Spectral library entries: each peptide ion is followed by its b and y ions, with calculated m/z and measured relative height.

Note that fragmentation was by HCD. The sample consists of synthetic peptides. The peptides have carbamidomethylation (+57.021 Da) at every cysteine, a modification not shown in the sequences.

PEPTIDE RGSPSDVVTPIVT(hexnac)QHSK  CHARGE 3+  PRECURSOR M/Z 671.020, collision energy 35
234.145 11 y2
350.175 8 b7^2+
371.204 44 y3
450.233 16 b9^2+
498.759 2 b10^2+
499.262 11 y4
555.301 3 b11^2+
600.274 100 b6
699.342 77 b7
798.410 42 b8
899.458 48 b9
1109.595 20 b11
1112.595 3 y8
1208.663 22 b12

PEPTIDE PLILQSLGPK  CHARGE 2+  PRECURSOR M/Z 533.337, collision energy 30
147.113 3 y1
211.144 67 b2
244.166 4 y2
301.187 12 y3
324.228 23 b3
414.271 3 y4
437.312 4 b4
501.303 11 y5
629.362 23 y6
652.403 2 b6
742.446 71 y7
855.530 100 y8
968.614 31 y9

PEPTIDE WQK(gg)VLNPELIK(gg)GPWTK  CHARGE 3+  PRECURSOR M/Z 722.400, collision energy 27
147.113 28 y1
248.160 12 y2
315.145 18 b2
415.730 6 y6^2+
472.272 14 y7^2+
490.769 12 b7^2+
528.814 12 y8^2+
531.293 24 y4
555.291 25 b8^2+
557.283 13 b3
588.314 100 y5
611.833 11 b9^2+
641.861 75 y10^2+
656.351 19 b4
698.883 8 y11^2+
769.436 19 b5
789.444 15 b11^2+
817.954 7 b12^2+
830.452 81 y6
883.478 44 b6
926.028 37 y14^2+
943.536 54 y7
1056.620 62 y8
1109.574 10 b8
1222.658 10 b9
1282.715 22 y10

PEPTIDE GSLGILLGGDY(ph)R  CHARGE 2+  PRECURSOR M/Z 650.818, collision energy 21
175.119 3 y1
315.166 11 b4
418.149 7 y2
428.250 22 b5
493.739 1 y8^2+
522.250 5 y9^2+
533.176 2 y3
541.334 24 b6
578.792 10 y10^2+
590.197 23 y4
622.308 1 y11^2+
647.219 100 y5
654.419 35 b7
711.440 11 b8
760.303 48 y6
873.387 52 y7
883.488 4 b10
986.471 6 y8
1043.492 11 y9

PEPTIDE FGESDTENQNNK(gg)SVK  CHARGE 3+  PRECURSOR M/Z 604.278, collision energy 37
147.113 77 y1
205.097 100 b2
246.181 29 y2
333.213 80 y3
334.140 25 b3
421.172 8 b4
466.251 3 y7^2+
523.273 5 y8^2+
536.199 14 b5
575.351 47 y4
637.246 7 b6
689.394 52 y5
766.289 9 b7
803.437 85 y6
931.496 31 y7
1045.538 49 y8
1174.581 18 y9
1275.629 6 y10